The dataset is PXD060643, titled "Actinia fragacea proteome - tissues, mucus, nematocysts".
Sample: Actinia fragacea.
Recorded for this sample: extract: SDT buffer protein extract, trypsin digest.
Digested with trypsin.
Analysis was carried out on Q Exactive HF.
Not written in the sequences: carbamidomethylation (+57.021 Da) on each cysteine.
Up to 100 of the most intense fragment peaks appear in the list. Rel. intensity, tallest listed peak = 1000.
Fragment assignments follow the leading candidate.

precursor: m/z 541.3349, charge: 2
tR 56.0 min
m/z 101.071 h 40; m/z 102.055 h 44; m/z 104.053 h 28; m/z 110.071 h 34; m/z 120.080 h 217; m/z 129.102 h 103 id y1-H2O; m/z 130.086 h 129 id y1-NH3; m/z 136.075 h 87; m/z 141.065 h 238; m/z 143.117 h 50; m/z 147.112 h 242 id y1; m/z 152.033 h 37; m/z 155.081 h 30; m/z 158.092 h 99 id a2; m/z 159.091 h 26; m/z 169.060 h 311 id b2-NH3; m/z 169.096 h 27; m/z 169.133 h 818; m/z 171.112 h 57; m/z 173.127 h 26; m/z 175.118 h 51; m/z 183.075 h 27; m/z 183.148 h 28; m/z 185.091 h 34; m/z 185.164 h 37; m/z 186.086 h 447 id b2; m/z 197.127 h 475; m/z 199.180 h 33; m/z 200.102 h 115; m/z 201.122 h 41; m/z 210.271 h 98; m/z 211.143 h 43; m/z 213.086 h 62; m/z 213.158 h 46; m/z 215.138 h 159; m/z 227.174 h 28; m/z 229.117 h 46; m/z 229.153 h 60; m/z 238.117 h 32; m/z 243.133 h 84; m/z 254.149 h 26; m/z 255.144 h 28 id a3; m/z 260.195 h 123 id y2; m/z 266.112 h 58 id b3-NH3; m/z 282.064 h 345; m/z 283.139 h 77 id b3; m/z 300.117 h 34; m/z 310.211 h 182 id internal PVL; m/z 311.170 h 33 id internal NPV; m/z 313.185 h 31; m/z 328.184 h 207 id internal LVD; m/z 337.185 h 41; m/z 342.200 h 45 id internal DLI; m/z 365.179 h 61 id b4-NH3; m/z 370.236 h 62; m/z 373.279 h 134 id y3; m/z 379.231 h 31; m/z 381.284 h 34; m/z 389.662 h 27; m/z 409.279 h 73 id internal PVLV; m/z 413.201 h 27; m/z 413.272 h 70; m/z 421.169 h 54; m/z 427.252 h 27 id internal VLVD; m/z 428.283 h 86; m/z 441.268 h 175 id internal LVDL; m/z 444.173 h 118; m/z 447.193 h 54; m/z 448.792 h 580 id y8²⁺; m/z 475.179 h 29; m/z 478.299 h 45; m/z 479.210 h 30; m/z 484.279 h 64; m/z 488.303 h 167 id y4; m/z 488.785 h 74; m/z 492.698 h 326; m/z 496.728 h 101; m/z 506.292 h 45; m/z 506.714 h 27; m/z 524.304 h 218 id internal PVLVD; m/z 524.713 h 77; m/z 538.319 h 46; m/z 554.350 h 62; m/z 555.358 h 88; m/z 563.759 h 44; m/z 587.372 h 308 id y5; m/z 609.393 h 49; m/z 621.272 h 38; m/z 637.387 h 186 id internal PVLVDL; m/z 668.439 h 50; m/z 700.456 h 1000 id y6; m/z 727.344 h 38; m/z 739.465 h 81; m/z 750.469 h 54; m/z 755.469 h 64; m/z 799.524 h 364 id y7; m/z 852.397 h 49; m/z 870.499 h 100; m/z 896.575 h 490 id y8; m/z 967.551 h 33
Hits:
1) ANPVLVDLIK: 0.99
Chemical formula: C50H88N12O14
Calculated mass: 1080.6543 Da
Precursor error: +0.9 ppm
Bond coverage: 8 of 9
Protein: Glycine-rich RNA-binding protein 10-like (LOC116292892, A0A6P8HU01)
Order taken from the database: A1-N2